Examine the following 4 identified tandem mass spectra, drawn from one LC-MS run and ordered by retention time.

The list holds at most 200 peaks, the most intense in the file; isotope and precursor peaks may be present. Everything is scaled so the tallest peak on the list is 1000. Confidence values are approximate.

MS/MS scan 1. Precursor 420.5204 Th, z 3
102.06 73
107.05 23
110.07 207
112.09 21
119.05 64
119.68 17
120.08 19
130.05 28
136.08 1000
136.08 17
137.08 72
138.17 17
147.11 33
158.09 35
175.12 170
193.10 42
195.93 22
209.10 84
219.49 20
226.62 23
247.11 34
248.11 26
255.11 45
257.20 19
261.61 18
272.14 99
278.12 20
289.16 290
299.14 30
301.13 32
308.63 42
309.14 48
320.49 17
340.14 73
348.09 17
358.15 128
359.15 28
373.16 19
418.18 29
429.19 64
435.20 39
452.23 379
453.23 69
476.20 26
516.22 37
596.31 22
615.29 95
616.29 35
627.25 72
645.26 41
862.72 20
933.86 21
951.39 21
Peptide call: GYHASEYYNR
Probability correct: 0.99
Mods: none
Chemical formula: C56H74N16O18
Monoisotopic mass: 1258.5367 Da
Ion assignments:
m/z 102.06: imm. E
m/z 110.07: imm. H
m/z 112.09: imm. R-NH3
m/z 136.08: imm. Y
m/z 137.08: imm. Y isotope
m/z 158.09: y1-NH3
m/z 175.12: y1
m/z 193.10: a2
m/z 209.10: int(HA)
m/z 226.62: y3 2+
m/z 272.14: y2-NH3
m/z 278.12: int(YN)
m/z 289.16: y2
m/z 301.13: int(YH)
m/z 340.14: b3-H2O
m/z 358.15: b3
m/z 359.15: b3 isotope
m/z 429.19: b4
m/z 435.20: y3-NH3
m/z 452.23: y3
m/z 453.23: y3 isotope
m/z 516.22: b5
m/z 615.29: y4
m/z 616.29: y4 isotope
m/z 627.25: b6-H2O
m/z 645.26: b6

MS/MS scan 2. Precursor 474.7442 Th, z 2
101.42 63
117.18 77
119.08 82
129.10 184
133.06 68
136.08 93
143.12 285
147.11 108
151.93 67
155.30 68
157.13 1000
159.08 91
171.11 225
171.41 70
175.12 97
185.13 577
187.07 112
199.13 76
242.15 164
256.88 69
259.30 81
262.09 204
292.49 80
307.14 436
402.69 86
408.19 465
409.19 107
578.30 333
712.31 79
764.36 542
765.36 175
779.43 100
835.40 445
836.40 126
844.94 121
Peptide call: LAGEGITC(cam)K
Probability correct: 0.99
Mods: carbamidomethylation on C8
Chemical formula: C39H69N11O14S
Monoisotopic mass: 947.4746 Da
Ion assignments:
m/z 129.10: y1-H2O
m/z 143.12: int(GI-CO)
m/z 147.11: y1
m/z 157.13: a2
m/z 159.08: int(GE-CO)
m/z 171.11: int(GI)
m/z 185.13: b2
m/z 187.07: int(GE)
m/z 242.15: b3
m/z 262.09: int(TC(cam))
m/z 307.14: y2
m/z 408.19: y3
m/z 409.19: y3 isotope
m/z 578.30: y5
m/z 764.36: y7
m/z 765.36: y7 isotope
m/z 835.40: y8
m/z 836.40: y8 isotope

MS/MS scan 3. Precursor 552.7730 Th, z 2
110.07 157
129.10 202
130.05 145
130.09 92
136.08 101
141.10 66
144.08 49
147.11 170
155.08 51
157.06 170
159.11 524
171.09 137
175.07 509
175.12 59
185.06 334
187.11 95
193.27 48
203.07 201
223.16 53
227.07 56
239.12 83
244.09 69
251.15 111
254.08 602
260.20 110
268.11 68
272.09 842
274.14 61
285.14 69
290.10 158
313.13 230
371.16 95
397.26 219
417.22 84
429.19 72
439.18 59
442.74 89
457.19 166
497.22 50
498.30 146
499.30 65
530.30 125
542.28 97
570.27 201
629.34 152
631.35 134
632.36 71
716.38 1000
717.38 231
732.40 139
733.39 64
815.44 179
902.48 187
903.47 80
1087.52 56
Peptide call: DSSVSMTHLK
Probability correct: 0.99
Mods: none
Chemical formula: C45H77N13O17S
Monoisotopic mass: 1103.5281 Da
Ion assignments:
m/z 110.07: imm. H
m/z 129.10: y1-H2O
m/z 130.09: y1-NH3
m/z 147.11: y1
m/z 159.11: int(SV-CO)
m/z 175.07: a2
m/z 185.06: b2-H2O
m/z 187.11: int(SV)
m/z 203.07: b2
m/z 223.16: int(HL-CO)
m/z 239.12: int(TH)
m/z 251.15: int(HL)
m/z 260.20: y2
m/z 272.09: b3-H2O
m/z 274.14: int(SSV)
m/z 290.10: b3
m/z 371.16: b4-H2O
m/z 397.26: y3
m/z 442.74: y8-H2O 2+
m/z 457.19: int(SMTH)
m/z 498.30: y4
m/z 499.30: y4 isotope
m/z 629.34: y5
m/z 716.38: y6
m/z 717.38: y6 isotope
m/z 815.44: y7
m/z 902.48: y8
m/z 903.47: y8 isotope

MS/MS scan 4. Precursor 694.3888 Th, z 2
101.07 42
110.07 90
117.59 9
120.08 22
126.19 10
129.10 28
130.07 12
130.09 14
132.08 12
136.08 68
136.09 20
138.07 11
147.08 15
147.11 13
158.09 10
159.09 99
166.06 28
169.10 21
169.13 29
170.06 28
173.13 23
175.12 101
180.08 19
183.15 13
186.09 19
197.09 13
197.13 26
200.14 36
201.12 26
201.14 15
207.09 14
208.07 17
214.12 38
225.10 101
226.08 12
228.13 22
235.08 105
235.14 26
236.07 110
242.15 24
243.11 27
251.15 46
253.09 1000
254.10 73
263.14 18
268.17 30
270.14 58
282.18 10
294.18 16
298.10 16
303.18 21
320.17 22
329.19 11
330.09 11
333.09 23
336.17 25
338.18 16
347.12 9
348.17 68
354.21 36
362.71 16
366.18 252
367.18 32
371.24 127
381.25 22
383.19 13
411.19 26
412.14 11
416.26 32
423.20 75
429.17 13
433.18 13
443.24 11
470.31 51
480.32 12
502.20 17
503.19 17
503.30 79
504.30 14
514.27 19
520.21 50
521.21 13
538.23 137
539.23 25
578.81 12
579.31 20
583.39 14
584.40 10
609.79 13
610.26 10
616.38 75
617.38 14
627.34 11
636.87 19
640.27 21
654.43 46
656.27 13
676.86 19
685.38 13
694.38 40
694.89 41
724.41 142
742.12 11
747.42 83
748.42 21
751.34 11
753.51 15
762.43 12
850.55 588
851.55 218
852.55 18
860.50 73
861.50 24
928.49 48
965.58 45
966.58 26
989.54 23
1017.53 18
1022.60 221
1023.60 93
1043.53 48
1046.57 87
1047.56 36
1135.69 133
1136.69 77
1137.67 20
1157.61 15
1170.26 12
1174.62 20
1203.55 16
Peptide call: DHLGDPVALVPVR
Probability correct: 0.99
Mods: none
Chemical formula: C62H102N18O18
Monoisotopic mass: 1386.7619 Da
Ion assignments:
m/z 110.07: imm. H
m/z 158.09: y1-NH3
m/z 169.13: int(PV-CO)
m/z 175.12: y1
m/z 197.13: int(PV)
m/z 225.10: a2
m/z 235.08: b2-H2O
m/z 251.15: int(HL)
m/z 253.09: b2
m/z 254.10: b2 isotope
m/z 268.17: int(PVA)
m/z 338.18: a3
m/z 348.17: b3-H2O
m/z 354.21: y3-NH3
m/z 366.18: b3
m/z 367.18: b3 isotope
m/z 371.24: y3
m/z 381.25: int(PVAL)
m/z 383.19: int(LGDP)
m/z 423.20: b4
m/z 470.31: y4
m/z 480.32: int(PVALV)
m/z 503.30: y10-NH3 2+
m/z 520.21: b5-H2O
m/z 538.23: b5
m/z 539.23: b5 isotope
m/z 583.39: y5
m/z 636.87: y12 2+
m/z 654.43: y6
m/z 685.38: parent-H2O 2+
m/z 850.55: y8
m/z 851.55: y8 isotope
m/z 852.55: y8 2nd isotope
m/z 965.58: y9
m/z 966.58: y9 isotope
m/z 1017.53: b10
m/z 1022.60: y10
m/z 1023.60: y10 isotope
m/z 1135.69: y11
m/z 1136.69: y11 isotope
Likely co-fragmented peptide: VNQGELMLSLQR, 2+, precursor 694.37. Ions: b2 214.12, y2 303.18, y3 416.26, y5 616.38, y6 747.42, y7 860.50, y8 989.54, y9 1046.57, y10 1174.62

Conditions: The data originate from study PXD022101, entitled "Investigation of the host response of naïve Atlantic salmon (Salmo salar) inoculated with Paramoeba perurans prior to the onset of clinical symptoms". Origin (species): Salmo salar. Protein digestion was performed with trypsin. The fragmentation method was HCD, and the measurements were made on Q Exactive.